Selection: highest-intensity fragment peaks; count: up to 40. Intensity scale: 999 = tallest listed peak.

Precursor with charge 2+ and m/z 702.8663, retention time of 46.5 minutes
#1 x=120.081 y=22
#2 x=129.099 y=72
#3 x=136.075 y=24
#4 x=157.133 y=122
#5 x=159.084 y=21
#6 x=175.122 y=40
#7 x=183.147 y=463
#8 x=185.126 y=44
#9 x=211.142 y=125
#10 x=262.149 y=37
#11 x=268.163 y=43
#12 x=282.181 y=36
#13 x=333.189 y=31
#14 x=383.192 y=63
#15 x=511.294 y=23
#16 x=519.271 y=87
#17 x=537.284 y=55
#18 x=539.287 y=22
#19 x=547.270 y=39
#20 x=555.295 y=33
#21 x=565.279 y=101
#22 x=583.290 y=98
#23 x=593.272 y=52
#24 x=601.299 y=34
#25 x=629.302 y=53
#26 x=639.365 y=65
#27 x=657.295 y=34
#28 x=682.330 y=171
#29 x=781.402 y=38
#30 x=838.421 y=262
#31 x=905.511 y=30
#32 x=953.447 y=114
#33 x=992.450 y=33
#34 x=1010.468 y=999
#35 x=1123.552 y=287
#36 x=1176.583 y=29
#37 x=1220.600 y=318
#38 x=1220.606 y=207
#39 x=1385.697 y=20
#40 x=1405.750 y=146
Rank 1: ALPIGDGVYWASR, 0.99
Calculated mass: 1403.7197 Da
Precursor mass error: -1.2 ppm
Intensity explained: 71%
Backbone bonds with an ion: 11 of 12
Peptide ends: one end was not made by the enzyme
Order not fixed by the main ion series: A1-L2
Explained peaks: 136.075 immonium Y | 157.133 a_2 | 175.122 y_1 | 183.147 internal LP-CO | 185.126 b_2 | 211.142 internal LP | 262.149 y_2 | 282.181 b_3 | 333.189 y_3 | 383.192 internal PIGD | 519.271 y_4 | 682.330 y_5 | 781.402 y_6 | 838.421 y_7 | 953.447 y_8 | 992.450 y_9-H2O | 1010.468 y_9 | 1123.552 y_10 | 1220.606 y_11

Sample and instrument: For digestion, trypsin was used.